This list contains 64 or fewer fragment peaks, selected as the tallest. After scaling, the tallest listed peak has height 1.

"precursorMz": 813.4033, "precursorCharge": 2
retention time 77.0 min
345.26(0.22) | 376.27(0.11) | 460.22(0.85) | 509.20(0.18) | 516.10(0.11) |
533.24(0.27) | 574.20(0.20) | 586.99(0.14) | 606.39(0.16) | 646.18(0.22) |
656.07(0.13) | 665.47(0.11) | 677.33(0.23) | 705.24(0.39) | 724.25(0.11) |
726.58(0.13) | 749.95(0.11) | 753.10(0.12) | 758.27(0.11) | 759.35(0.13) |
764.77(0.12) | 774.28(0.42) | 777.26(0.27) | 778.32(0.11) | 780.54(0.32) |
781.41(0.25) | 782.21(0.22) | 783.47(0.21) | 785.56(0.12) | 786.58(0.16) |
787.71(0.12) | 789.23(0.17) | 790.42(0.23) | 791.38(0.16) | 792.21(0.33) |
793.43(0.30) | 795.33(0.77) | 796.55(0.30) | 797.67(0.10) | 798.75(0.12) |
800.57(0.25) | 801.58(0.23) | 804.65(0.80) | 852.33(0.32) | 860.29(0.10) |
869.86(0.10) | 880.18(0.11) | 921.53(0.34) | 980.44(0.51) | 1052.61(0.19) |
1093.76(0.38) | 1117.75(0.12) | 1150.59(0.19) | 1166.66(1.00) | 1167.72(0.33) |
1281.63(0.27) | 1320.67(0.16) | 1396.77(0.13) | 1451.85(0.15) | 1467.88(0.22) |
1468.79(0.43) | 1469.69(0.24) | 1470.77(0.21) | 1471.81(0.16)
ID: [+229.1629]-DDNMFQIGK[+42.0106]MR
Probability correct: 99%
Theoretical neutral mass: 1624.7904 Da
Bond coverage: 9 of 10
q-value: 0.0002
Source protein: Activated RNA polymerase II transcriptional coactivator p15 (SUB1, P53999)
Location: 60-70
Precursor neutral mass: 1624.792 Da
Order not fixed by the main ion series: M10-R11
Fragment assignments: 345.26 (b1); 460.22 (b2); 533.24 (y4); 574.20 (b3); 677.33 (a4); 705.24 (b4); 774.28 (y6); 804.65 (p-H2O 2+); 852.33 (b5); 921.53 (y7); 980.44 (b6); 1052.61 (y8); 1150.59 (b8); 1166.66 (y9); 1167.72 (y9 isotope); 1281.63 (y10); 1320.67 (b9)

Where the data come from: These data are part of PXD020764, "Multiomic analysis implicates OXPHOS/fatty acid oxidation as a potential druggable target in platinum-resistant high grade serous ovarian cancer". Source species: Homo sapiens. Experimental condition: material: cells; health: high grade serous ovarian cancer; extract: acetyl-lysine peptide enrichment (acetylome); multiplexed conditions: cell line pairs (platinum-sensitive and resistant), carboplatin 8 h, 24 h or vehicle, plus bridge channel. enzyme=trypsin. Spectra were acquired by CID fragmentation; the instrument was Orbitrap Fusion. Fragments were measured at unit resolution, so match them within 0.5 m/z.